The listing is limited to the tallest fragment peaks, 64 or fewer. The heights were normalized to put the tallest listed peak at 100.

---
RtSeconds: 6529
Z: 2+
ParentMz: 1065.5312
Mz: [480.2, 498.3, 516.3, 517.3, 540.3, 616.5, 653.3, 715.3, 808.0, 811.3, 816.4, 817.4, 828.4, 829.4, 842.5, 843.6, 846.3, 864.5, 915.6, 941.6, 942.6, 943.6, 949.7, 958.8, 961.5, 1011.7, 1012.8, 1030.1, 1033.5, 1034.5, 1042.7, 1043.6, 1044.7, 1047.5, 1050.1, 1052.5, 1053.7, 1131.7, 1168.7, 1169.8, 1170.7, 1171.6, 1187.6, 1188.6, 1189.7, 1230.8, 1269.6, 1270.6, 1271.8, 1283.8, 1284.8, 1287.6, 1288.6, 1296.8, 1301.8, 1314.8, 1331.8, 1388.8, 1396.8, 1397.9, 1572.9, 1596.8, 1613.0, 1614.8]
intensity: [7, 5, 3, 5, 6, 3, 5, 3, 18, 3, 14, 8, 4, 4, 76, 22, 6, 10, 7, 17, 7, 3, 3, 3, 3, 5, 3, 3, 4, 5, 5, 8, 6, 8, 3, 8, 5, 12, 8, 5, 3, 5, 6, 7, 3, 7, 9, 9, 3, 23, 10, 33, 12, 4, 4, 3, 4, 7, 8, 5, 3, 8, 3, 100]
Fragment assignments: 540.3 -> y4, 653.3 -> y5 +L, 816.4 -> y6 +Y, 915.6 -> y7 +V, 1131.7 -> y9 +SE, 1230.8 -> y10 +V, 1331.8 -> y11 +T, 1388.8 -> y12 +G, 1614.8 -> y14 +PE, 808.0 -> y14^2, 864.5 -> y15^2 +L, 958.8 -> y17^2 +ST, 516.3 -> b5, 1596.8 -> y14-18, 498.3 -> b5-18, 1296.8 -> b13-18, 1572.9 -> b15-18, 817.4 -> y6+i
Sequences that fit:
  TLSTLPEGTVSEVYLSYDR | 0.98
Modified residues: none; Formula: C94H148N22O34; Calculated monoisotopic mass: 2129.0528 Da; Precursor mass error: -2.3 ppm; Matched intensity: 37%

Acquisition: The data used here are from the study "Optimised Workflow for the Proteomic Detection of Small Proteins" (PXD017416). Sample species: Bacillus subtilis subsp. subtilis str. 168. Sample details: strain: 168 trp+; material: cells; extract: trypsin digest; method: LTQ Orbitrap Elite, CID. Protease for the digest: trypsin. The method of fragmentation was CID. MS2 resolution: low (0.5 m/z tolerance).